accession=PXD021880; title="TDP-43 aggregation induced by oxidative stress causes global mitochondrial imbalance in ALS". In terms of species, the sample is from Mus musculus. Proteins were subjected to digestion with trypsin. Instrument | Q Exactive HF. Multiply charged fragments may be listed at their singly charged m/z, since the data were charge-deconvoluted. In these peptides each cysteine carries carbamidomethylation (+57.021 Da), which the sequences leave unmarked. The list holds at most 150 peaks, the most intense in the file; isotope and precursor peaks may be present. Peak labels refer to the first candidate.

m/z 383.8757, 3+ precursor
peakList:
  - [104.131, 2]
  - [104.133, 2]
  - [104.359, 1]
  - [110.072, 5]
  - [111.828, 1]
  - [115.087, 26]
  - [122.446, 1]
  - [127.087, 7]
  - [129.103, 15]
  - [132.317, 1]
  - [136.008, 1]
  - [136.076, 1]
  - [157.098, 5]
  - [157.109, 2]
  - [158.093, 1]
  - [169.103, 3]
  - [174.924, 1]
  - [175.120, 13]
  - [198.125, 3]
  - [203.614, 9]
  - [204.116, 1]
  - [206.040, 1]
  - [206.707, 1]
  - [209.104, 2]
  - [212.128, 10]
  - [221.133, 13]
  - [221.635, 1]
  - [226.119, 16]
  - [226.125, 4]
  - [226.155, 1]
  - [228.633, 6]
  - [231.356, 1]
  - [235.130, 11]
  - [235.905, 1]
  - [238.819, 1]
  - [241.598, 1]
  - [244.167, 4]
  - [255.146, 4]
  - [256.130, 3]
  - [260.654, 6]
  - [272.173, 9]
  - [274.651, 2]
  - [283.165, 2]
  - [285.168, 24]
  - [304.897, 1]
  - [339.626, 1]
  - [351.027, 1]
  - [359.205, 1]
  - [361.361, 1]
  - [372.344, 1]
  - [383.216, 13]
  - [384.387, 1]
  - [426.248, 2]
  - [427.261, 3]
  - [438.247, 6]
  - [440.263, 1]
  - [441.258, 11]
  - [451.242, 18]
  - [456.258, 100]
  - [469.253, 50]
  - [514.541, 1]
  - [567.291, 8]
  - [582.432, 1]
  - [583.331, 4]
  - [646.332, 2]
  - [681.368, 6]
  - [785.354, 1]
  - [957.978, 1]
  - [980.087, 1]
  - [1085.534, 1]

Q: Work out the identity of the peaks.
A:
157.109 → y1-H2O
158.093 → y1-NH3
175.120 → y1
198.125 → int(QP-CO)
226.119 → int(QP)
226.125 → b4-H2O^2
228.633 → y4^2
235.130 → b4^2
255.146 → y2-NH3
272.173 → y2
274.651 → b5-H2O^2
285.168 → b2
359.205 → y3
438.247 → y4-H2O
441.258 → a4
451.242 → b4-H2O
456.258 → y4
469.253 → b4
567.291 → y5-NH3
681.368 → y6

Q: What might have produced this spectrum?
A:
  RQPSPQPSPR | near certain

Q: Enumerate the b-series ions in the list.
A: b2 and b4.